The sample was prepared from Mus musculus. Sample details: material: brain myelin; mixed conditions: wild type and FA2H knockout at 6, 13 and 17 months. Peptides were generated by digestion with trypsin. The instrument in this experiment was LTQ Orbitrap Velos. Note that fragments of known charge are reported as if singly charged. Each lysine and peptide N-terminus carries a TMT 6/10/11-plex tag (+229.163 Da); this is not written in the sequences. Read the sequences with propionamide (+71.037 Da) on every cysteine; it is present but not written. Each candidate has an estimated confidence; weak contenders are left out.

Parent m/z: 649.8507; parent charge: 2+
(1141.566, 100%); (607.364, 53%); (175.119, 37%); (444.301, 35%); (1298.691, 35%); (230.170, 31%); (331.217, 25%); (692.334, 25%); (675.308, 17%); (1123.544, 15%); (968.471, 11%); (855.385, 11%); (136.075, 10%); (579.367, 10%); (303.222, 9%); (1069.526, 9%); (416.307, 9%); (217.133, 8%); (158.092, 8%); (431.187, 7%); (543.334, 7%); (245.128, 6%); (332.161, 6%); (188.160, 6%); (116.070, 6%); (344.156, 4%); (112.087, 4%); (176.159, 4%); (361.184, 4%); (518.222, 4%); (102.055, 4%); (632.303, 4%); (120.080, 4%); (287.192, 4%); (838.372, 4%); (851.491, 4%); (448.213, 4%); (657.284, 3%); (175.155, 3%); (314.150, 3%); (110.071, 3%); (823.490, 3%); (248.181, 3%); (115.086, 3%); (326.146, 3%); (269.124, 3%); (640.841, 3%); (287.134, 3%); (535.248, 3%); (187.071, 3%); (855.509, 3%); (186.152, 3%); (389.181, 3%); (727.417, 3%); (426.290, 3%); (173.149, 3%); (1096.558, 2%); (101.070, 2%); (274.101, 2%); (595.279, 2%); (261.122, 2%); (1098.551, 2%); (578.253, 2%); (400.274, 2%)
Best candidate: TLYPFSGER
Probability: 99%
Modified residues: only the fixed ones
Molecular formula: C57[13C]4H92N13[15N]O17
Share of listed intensity explained: 68%
Cleavages seen: 7 of 8
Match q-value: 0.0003
Species: Mus musculus
Peak annotations:
102.055: Imm-E
112.087: Imm-R-NH3
120.080: Imm-F
136.075: Imm-Y
158.092: y(1)-NH3+
175.119: y(1)+
187.071: GE internal
217.133: PF-CO internal
230.170: whole tag
245.128: PF internal
261.122: YP internal
274.101: SGE internal
287.134: y(2)-NH3+
303.222: a(1)+
314.150: PFS-H2O internal
331.217: b(1)+
332.161: PFS internal
344.156: y(3)-NH3+
361.184: y(3)+
389.181: PFSG internal
416.307: a(2)+
426.290: b(2)-H2O+
431.187: y(4)-NH3+
444.301: b(2)+
448.213: y(4)+
518.222: PFSGE internal
578.253: y(5)-NH3+
579.367: a(3)+
595.279: y(5)+
607.364: b(3)+
640.841: parent-H2O++
675.308: y(6)-NH3+
692.334: y(6)+
823.490: a(5)+
838.372: y(7)-NH3+
851.491: b(5)+
855.385: y(7)+
968.471: y(8)+
1298.691: parent+